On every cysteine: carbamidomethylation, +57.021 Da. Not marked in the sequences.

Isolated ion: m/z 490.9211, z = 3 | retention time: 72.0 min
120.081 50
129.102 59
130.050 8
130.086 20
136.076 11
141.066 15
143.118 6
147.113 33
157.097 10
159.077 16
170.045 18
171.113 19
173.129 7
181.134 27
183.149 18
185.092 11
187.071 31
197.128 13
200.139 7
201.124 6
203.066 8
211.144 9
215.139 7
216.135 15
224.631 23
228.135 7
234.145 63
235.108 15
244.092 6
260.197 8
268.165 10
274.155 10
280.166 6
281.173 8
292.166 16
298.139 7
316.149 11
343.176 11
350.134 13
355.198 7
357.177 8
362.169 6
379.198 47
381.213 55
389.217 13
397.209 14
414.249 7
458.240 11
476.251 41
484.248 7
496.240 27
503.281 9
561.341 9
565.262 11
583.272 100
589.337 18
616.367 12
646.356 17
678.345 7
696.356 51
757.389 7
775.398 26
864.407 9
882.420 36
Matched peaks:
- 147.113: y1
- 234.145: y2
- 381.213: y3
- 496.240: y4
- 583.272: y5
- 696.356: y6
- 882.420: y8
- 292.166: b2
- 379.198: b3
- 476.251: b4
- 589.337: b5
- 646.356: b6
- 775.398: b7
- 129.102: y1-H2O
- 130.086: y1-NH3
- 216.135: y2-H2O
- 565.262: y5-H2O
- 678.345: y6-H2O
- 864.407: y8-H2O
- 274.155: b2-H2O
- 362.169: b3-NH3
- 458.240: b4-H2O
- 757.389: b7-H2O
- 561.341: a5
- 143.118: int(IG-CO)
- 157.097: int(SP-CO)
- 159.077: int(GE-CO)
- 171.113: int(IG)
- 173.129: int(LS-CO)
- 183.149: int(PI-CO)
- 185.092: int(SP)
- 187.071: int(GE)
- 201.124: int(LS)
- 203.066: int(SD)
- 211.144: int(PI)
- 235.108: int(FS)
- 268.165: int(PIG)
- 298.139: int(LSD-H2O)
- 316.149: int(LSD)
- 350.134: int(SDF)
- 355.198: int(SPIG)
- 397.209: int(PIGE)
- 120.081: immonium F
- 136.076: immonium Y
Peptide: KYSPIGELSDFSK - 99%
Chemical formula: C67H103N15O22
Precursor error: +0.9 ppm
Intensity explained: 81%
Bond coverage: 11 of 12
Residues whose order the peaks leave open: K1-Y2

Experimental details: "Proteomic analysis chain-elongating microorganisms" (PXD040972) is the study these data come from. Conditions of this sample: organism: Clostridium kluyveri-dominated enrichment culture; material: cell pellet; medium: mineral medium. The sample was digested using trypsin. Acquisition: HCD on Q Exactive.